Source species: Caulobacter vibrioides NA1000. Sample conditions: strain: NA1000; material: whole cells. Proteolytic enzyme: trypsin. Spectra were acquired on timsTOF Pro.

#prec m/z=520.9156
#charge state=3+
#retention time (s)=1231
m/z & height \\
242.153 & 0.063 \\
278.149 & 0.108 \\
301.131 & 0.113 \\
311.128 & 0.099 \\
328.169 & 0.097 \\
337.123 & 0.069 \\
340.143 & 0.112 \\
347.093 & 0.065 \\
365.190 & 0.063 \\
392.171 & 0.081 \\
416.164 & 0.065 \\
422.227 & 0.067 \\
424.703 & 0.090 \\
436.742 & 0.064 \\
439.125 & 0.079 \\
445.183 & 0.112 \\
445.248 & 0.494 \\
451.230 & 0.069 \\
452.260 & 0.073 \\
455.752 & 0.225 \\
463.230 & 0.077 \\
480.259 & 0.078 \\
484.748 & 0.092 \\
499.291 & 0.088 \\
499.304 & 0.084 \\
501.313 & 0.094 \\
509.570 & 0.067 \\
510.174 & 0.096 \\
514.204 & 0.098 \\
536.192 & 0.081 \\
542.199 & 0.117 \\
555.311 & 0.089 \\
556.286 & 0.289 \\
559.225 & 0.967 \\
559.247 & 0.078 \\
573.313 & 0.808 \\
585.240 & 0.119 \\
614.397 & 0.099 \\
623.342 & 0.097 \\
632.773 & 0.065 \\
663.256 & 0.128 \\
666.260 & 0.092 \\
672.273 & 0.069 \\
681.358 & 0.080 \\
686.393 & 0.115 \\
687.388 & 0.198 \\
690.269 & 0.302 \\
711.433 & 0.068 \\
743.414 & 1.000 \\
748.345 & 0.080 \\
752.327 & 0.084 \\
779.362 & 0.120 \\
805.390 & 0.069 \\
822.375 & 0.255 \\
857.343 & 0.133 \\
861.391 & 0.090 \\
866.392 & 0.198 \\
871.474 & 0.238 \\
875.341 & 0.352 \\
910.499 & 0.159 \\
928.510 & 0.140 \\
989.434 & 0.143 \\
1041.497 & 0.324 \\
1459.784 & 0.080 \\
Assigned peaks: y4 at 445.248, y5 +Q at 573.313, y6 +L at 686.393, y7 +G at 743.414, y8 +Q at 871.474, b2 +HY at 301.131, b4 +SG at 445.183, b5 +N at 559.225, b6 +M at 690.269, b8 +QG at 875.341, y5-NH3 at 556.286, b5-NH3 at 542.199, b6-NH3²⁺ at 337.123, b8-H2O at 857.343
Potential peptides:
  HYSGNMQGLQQAAR | very strong
Modified residues: none
Chemical formula: C64H101N23O21S
Precursor error: -0.9 ppm
Explained intensity: 50%
Backbone bonds with an ion: 8 of 13
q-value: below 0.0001
Organism: Caulobacter vibrioides
Measured neutral mass: 1559.725 Da